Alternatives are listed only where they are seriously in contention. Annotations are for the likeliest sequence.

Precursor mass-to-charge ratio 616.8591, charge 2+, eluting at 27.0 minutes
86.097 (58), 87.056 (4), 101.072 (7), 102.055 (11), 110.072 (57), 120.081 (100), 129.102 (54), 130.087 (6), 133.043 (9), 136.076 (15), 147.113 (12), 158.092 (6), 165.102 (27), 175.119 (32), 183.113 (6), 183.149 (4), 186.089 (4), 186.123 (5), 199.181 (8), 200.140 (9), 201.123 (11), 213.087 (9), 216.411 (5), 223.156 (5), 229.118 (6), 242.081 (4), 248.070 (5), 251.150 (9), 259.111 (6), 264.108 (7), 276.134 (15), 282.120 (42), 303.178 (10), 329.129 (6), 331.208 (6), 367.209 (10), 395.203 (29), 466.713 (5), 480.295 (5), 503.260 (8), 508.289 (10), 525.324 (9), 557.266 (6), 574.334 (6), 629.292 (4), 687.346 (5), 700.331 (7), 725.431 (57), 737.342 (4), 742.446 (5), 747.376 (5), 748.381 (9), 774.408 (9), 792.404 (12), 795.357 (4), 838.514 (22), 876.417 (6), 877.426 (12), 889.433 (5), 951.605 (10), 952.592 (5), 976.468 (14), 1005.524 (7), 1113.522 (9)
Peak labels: 175.12 = y1, 725.43 = y7, 838.51 = y8, 951.61 = y9, 282.12 = b3, 395.20 = b4, 508.29 = b5, 303.18 = b6^2, 158.09 = y1-17, 264.11 = b3-18, 367.21 = a4, 480.30 = a5, 86.10 = Imm-L/I, 110.07 = Imm-H
Ranked matches:
* SGHLLPLPTAAR	strong, 90%
Modifications: none
Formula: C55H93N17O15
Calculated monoisotopic mass: 1231.7037 Da
Mass error: -0.0 ppm
Bonds covered: 5 of 11
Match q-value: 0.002
Source protein: Mitochondrial ribosomal protein l24 (EmuJ_000214800, A0A087W183)
Location: 200-211
Protein's organism: Echinococcus multilocularis
Observed mass: 1231.704 Da
Residues whose order the peaks leave open: S1-H3, L7-A11
Probable co-eluting peptide: FQVSC[Carbamidomethyl]IHSDLTQEQR, charge 3, m/z 616.63; its peaks: 276.13 = b2, 774.41 = y6, 889.43 = y7, 976.47 = y8, 1113.52 = y9

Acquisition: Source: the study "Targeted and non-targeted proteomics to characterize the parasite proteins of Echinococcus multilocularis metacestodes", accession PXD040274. The sample under study is from Echinococcus multilocularis. The peptides come from proteins digested with trypsin. The peptide ions were fragmented by HCD.